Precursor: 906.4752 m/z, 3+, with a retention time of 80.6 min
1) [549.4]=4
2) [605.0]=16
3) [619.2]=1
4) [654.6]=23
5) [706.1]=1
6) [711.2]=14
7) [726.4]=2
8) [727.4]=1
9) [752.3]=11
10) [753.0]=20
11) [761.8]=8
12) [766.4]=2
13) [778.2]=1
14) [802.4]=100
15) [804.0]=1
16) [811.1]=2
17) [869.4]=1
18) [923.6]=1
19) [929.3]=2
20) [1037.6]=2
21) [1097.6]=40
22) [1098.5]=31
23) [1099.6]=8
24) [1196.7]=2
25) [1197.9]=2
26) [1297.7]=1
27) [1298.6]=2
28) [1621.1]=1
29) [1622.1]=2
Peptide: [TMT6plex]-YLGYPVTNAVITVPAYFNDSQR - very likely
Modified residues: a TMT 6/10/11-plex tag on the N-terminus
Calculated mass: 2716.4064 Da
Backbone bonds with an ion: 7 of 21
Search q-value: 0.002
Source protein: Heat shock 70 kDa protein 1A (HSPA1A, P0DMV8)
Protein's organism: Homo sapiens
Cleavage: one end was not made by the enzyme
Peak annotations: b13-H2O++ = 802.4, y9 = 1097.6, y9 M+1 = 1098.5, b10++ = 654.6, b9++ = 605.0, b11++ = 711.2, b12-H2O++ = 752.3, b12++ = 761.8, y9++ = 549.4, y6 = 766.4, b13++ = 811.1, b4 = 726.4, y11 = 1297.7, b4 M+1 = 727.4

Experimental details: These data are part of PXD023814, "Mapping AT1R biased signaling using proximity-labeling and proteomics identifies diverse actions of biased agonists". The biological source of the sample is Homo sapiens. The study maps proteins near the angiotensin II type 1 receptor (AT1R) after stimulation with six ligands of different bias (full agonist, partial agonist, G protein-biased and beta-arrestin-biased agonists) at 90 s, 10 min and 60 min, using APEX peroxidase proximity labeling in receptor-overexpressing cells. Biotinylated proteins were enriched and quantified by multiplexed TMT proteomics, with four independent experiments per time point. Recorded for this sample: material: cells (streptavidin-enriched proximity-labeled proteins); genotype: doxycycline-inducible AT1R-APEX overexpression; extract: biotin-streptavidin enrichment; method: TMT multiplexed labeling, Orbitrap. The sample was digested using trypsin. Fragment ions were generated by CID. The fragment scans are low resolution (about ±0.5 m/z).